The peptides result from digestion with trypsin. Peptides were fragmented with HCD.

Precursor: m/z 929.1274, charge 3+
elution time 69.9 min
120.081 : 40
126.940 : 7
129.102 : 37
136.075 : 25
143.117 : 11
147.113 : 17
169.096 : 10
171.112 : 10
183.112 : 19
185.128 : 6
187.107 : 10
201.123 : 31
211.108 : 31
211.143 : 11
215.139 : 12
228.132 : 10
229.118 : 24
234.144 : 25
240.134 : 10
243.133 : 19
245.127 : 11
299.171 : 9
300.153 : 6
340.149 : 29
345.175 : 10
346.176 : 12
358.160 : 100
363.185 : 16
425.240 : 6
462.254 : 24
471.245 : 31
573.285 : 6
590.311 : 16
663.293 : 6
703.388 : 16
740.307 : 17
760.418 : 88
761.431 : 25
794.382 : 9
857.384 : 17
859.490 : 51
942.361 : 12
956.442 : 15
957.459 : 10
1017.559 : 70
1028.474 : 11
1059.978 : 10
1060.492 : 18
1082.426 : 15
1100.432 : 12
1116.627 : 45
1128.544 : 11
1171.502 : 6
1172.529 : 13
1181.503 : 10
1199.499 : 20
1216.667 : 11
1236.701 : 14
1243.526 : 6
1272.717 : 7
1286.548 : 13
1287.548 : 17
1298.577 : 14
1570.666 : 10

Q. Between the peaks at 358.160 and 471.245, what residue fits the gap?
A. Measured gap 113.085 versus residue mass 113.084: a match to leucine or isoleucine (L/I).

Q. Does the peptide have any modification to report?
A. Yep: carbamidomethylation on C8.

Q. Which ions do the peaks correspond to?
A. y1 147.113 | y2 234.144 | y3 363.185 | y4 462.254 | y5 590.311 | y6 703.388 | y7 760.418 | y8 859.490 | y10 1017.559 | y11 1116.627 | y13 1272.717 | b2 229.118 | b3 358.160 | b4 471.245 | b14 1570.666 | y1-H2O 129.102 | y3-H2O 345.175 | y5-NH3 573.285 | b2-H2O 211.108 | b3-H2O 340.149 | a2 201.123 | internal-AV-CO 143.117 | internal-VS-H2O 169.096 | internal-AV 171.112 | internal-VS 187.107 | internal-IP 211.143 | internal-EI-CO 215.139 | internal-QV 228.132 | internal-EI 243.133 | internal-PF 245.127 | internal-GLQ 299.171 | internal-PFT 346.176 | internal-PFTC[+57.0215]AY 740.307 | imm(F) 120.081 | imm(Y) 136.075

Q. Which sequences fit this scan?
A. {"EVEIPFTC[+57.0215]AYSDTGVVSAVGLQVESK": "confident, 99%"}